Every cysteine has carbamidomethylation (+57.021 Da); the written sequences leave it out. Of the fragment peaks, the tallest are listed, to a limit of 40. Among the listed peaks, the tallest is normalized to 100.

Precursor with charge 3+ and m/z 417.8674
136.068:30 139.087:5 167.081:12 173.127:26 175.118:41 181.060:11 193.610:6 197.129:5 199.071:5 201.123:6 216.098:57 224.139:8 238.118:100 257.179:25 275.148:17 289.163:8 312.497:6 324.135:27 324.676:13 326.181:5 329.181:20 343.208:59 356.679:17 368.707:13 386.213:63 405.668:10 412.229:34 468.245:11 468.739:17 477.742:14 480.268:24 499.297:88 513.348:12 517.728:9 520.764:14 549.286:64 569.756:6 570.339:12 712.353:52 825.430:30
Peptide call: SLQLAS[+79.9663]WPNR
Match probability: 0.99
Other contenders: none close
Molecular formula: C52H83N16O18P
Backbone bonds with an ion: 6 of 9
From protein: E3 ubiquitin-protein ligase RNF26 (RNF26, Q9BY78)
Position in protein: 294-303
Taxon: Homo sapiens
Order taken from the database: S1-L2, A5-W7
Ion assignments:
y1 175.118
y2 289.163
y3 386.213
y3(2+) 193.610
y6(2+) 405.668
b2 201.123
b3 329.181
y6-98 712.353
y6-98(2+) 356.679
y7-98 825.430
y8-17(2+) 517.728
a2 173.127

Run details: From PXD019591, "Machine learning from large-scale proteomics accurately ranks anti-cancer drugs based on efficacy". The material is from Homo sapiens. Urea lysis, trypsin digestion, Oasis HLB desalting, TiO2 phosphopeptide enrichment; LC-MS/MS on Dionex UltiMate 3000 with Q Exactive Plus, 60 min gradient, data-dependent HCD acquisition. Recorded for this sample: material: cancer cell line. The digest was prepared with trypsin. Data were collected on Q Exactive Plus.